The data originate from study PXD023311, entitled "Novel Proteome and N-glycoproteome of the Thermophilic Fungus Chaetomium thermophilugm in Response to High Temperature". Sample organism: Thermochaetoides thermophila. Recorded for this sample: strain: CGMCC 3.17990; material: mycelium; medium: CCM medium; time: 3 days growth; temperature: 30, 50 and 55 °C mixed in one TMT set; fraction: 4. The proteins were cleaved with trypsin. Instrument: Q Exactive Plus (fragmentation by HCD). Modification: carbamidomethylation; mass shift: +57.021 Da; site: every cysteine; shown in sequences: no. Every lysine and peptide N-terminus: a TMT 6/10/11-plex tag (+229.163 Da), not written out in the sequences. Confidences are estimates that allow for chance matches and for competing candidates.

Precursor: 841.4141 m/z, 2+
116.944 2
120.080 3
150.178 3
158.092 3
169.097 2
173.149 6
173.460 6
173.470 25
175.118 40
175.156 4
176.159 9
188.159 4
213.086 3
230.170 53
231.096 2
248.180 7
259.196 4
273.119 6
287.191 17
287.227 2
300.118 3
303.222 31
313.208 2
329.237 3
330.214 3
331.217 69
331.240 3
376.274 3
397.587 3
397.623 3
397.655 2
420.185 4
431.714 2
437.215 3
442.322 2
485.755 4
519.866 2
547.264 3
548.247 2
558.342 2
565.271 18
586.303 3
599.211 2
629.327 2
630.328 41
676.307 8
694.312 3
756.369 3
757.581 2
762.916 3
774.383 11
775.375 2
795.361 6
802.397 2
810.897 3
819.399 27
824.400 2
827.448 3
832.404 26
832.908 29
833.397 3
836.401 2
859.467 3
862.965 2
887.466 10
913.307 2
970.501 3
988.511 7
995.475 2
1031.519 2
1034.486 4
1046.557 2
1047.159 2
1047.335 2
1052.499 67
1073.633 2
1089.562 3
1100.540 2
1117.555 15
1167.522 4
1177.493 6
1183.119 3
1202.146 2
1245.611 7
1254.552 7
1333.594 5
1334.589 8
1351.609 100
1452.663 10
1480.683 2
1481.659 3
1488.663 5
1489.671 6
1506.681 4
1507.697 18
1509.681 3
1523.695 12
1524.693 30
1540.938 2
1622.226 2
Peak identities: {"120.080": "immonium F", "158.092": "y1-NH3", "175.118": "y1", "213.086": "int. TE-H2O", "230.170": "cleaved tag", "231.096": "int. TE", "273.119": "y2-NH3", "300.118": "int. PSD", "303.222": "a1", "331.217": "b1", "420.185": "y3-NH3", "437.215": "y3", "547.264": "y4-H2O", "548.247": "y4-NH3", "565.271": "y4", "630.328": "b4", "676.307": "y12²⁺", "694.312": "y5", "756.369": "b6-H2O", "774.383": "b6", "795.361": "y6", "832.404": "precursor-H2O²⁺", "832.908": "precursor-H2O²⁺ M+1", "859.467": "a7", "887.466": "b7", "970.501": "b8-H2O", "988.511": "b8", "995.475": "y8", "1034.486": "y9-H2O", "1052.499": "y9", "1089.562": "a9", "1117.555": "b9", "1167.522": "y10", "1245.611": "b10", "1254.552": "y11", "1333.594": "y12-H2O", "1334.589": "y12-NH3", "1351.609": "y12", "1507.697": "b12"}
Peptide matches:
  TPSDGSLTEQFDR	secure, 99%
Modifications: only the fixed ones; Theoretical neutral mass: 1680.8158 Da; Intensity explained: 68%; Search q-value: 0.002; Protein match: Glucoamylase (CTHT_0002240, G0RZA2); Protein positions: 463-475; Peptide ends: one end was not made by the enzyme